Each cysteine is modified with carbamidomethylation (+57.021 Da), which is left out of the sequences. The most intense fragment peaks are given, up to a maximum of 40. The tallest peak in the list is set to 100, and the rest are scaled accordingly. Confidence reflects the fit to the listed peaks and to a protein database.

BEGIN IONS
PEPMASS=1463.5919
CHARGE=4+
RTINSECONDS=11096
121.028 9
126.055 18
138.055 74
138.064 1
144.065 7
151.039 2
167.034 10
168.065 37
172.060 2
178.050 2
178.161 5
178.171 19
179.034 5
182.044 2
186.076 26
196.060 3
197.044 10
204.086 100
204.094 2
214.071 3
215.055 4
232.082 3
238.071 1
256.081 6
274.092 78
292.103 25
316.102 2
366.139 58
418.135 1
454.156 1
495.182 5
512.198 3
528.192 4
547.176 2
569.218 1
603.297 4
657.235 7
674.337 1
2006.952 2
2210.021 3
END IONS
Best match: no reliable match

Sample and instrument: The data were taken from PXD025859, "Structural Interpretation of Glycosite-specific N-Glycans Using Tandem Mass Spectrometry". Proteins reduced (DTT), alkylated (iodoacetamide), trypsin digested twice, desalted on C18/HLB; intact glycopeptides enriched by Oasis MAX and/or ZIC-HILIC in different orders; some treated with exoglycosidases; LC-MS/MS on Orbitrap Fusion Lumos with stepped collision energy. Proteolytic enzyme: trypsin. Run on Orbitrap Fusion Lumos, fragmented with HCD.